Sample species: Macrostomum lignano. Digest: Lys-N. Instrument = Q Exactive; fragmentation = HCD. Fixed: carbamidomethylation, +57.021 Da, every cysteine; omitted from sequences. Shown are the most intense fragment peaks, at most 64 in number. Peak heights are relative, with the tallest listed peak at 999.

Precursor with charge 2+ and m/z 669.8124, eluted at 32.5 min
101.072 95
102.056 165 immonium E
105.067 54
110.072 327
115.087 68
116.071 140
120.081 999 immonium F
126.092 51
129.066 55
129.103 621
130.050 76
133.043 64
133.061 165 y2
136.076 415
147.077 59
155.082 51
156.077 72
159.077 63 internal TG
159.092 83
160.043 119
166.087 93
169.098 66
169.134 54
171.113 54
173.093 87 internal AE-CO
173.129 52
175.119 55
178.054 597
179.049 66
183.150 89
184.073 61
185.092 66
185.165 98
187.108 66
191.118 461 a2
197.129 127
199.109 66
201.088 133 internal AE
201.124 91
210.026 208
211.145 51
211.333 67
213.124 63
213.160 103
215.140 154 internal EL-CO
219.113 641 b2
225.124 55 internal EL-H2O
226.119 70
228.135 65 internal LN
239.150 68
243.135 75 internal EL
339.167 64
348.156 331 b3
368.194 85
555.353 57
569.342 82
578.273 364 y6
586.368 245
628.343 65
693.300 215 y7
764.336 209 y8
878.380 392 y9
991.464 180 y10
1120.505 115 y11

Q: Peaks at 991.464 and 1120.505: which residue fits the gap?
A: The match is glutamate (E): gap 129.041, residue mass 129.043.

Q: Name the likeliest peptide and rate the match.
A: {"FAELNADGRMTGG": "confident"}

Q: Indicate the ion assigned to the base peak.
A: The annotation at m/z 120.081 is immonium F, which stands for the immonium ion of phenylalanine.